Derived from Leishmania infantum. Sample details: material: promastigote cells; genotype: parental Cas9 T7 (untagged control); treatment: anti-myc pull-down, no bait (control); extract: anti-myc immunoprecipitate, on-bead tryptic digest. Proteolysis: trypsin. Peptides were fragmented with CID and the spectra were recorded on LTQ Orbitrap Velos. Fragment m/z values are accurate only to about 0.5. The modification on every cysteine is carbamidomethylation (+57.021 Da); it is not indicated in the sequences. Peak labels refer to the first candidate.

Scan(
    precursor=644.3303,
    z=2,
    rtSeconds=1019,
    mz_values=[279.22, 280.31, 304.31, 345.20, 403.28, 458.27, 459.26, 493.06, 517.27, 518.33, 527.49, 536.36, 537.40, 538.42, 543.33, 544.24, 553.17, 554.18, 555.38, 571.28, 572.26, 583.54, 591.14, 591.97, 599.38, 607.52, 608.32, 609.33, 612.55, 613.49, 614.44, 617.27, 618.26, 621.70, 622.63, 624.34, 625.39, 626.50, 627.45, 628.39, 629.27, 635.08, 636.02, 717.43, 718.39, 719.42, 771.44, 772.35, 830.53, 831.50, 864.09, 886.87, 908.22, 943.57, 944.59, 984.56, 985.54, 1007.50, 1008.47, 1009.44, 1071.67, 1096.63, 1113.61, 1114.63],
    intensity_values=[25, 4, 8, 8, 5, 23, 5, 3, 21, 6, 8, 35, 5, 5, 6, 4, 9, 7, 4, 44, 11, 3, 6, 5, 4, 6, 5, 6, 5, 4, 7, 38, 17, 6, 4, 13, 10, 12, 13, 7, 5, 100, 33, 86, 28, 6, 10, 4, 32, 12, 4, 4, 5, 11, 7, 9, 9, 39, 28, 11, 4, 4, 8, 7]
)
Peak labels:
ion	m/z
y2+ +ER	304.31
y3+ +V	403.28
y4+ +N	517.27
y6+ +AE	717.43
y7+ +I	830.53
y8+ +L	943.57
y9+ +Q	1071.67
y9++	536.36
b3+ +SEQ	345.20
b4+ +L	458.27
b5+ +I	571.28
b7+ +AE	771.44
b9+ +NV	984.56
b10+ +E	1113.61
y9-H2O++	527.49
b6-H2O+	624.34
b10-NH3+	1096.63
a5+	543.33
a6+	614.44
parent-H2O++	635.08
b4+ iso1	459.26
y4+ iso1	518.33
b5+ iso1	572.26
y6+ iso1	718.39
b7+ iso1	772.35
y7+ iso1	831.50
y8+ iso1	944.59
b10+ iso1	1114.63
Sequence: SEQLIAENVER
Confidence: near certain, 99%
Elemental formula: C53H90N16O21; Calculated monoisotopic mass: 1286.6466 Da; Mass error: -0.5 ppm; Intensity explained: 59%; Cleavages seen: 8 of 10; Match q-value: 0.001; Stretches of unproven order: S1-E2, A6-E7